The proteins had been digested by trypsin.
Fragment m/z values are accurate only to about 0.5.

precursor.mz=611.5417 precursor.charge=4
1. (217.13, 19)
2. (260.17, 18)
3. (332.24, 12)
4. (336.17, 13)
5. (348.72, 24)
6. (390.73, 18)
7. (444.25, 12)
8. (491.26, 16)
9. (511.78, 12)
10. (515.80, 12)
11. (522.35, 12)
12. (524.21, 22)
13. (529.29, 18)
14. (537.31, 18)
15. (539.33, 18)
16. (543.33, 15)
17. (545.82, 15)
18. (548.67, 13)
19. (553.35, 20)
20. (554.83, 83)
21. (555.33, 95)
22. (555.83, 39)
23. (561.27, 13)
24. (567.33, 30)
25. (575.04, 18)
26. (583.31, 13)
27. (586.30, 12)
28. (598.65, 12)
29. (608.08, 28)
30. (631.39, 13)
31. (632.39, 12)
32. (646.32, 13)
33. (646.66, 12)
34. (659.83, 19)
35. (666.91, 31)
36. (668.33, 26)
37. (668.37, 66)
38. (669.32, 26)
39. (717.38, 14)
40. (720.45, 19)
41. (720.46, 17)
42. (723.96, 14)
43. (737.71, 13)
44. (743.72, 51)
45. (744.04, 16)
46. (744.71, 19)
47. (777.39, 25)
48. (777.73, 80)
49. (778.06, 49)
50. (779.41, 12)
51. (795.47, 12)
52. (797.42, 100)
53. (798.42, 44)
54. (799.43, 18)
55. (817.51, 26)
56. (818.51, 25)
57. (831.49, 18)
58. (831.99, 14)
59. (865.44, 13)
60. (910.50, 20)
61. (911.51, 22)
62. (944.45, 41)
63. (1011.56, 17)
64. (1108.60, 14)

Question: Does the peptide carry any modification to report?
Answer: Negative.

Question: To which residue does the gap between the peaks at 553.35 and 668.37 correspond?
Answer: The separation is 115.02, consistent with aspartate (D) at residue mass 115.03.

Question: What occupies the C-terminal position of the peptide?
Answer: Lysine (K).

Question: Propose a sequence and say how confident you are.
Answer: LTQSHFVDEYDPTIEDSYRK
Assignment confidence: confident, 99%
Other candidates: none close

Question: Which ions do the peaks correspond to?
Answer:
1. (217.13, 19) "unassigned"
2. (260.17, 18) "unassigned"
3. (332.24, 12) "unassigned"
4. (336.17, 13) "unassigned"
5. (348.72, 24) "unassigned"
6. (390.73, 18) "unassigned"
7. (444.25, 12) "unassigned"
8. (491.26, 16) "unassigned"
9. (511.78, 12) "unassigned"
10. (515.80, 12) "unassigned"
11. (522.35, 12) "unassigned"
12. (524.21, 22) "unassigned"
13. (529.29, 18) "b9 2+"
14. (537.31, 18) "unassigned"
15. (539.33, 18) "a5"
16. (543.33, 15) "unassigned"
17. (545.82, 15) "unassigned"
18. (548.67, 13) "unassigned"
19. (553.35, 20) "y4"
20. (554.83, 83) "y9 2+"
21. (555.33, 95) "unassigned"
22. (555.83, 39) "unassigned"
23. (561.27, 13) "unassigned"
24. (567.33, 30) "b5"
25. (575.04, 18) "unassigned"
26. (583.31, 13) "unassigned"
27. (586.30, 12) "unassigned"
28. (598.65, 12) "unassigned"
29. (608.08, 28) "unassigned"
30. (631.39, 13) "unassigned"
31. (632.39, 12) "unassigned"
32. (646.32, 13) "unassigned"
33. (646.66, 12) "unassigned"
34. (659.83, 19) "unassigned"
35. (666.91, 31) "unassigned"
36. (668.33, 26) "unassigned"
37. (668.37, 66) "y5"
38. (669.32, 26) "y5 isotope"
39. (717.38, 14) "unassigned"
40. (720.45, 19) "unassigned"
41. (720.46, 17) "unassigned"
42. (723.96, 14) "unassigned"
43. (737.71, 13) "unassigned"
44. (743.72, 51) "y18 3+"
45. (744.04, 16) "unassigned"
46. (744.71, 19) "unassigned"
47. (777.39, 25) "unassigned"
48. (777.73, 80) "y19 3+"
49. (778.06, 49) "unassigned"
50. (779.41, 12) "y6-H2O"
51. (795.47, 12) "b7-H2O"
52. (797.42, 100) "y6"
53. (798.42, 44) "y6 isotope"
54. (799.43, 18) "unassigned"
55. (817.51, 26) "unassigned"
56. (818.51, 25) "unassigned"
57. (831.49, 18) "unassigned"
58. (831.99, 14) "unassigned"
59. (865.44, 13) "y14 2+"
60. (910.50, 20) "y7"
61. (911.51, 22) "b8-NH3"
62. (944.45, 41) "unassigned"
63. (1011.56, 17) "y8"
64. (1108.60, 14) "y9"

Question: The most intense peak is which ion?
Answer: That peak, m/z 797.42, is y6: the last 6 residues (EDSYRK), charge 1+.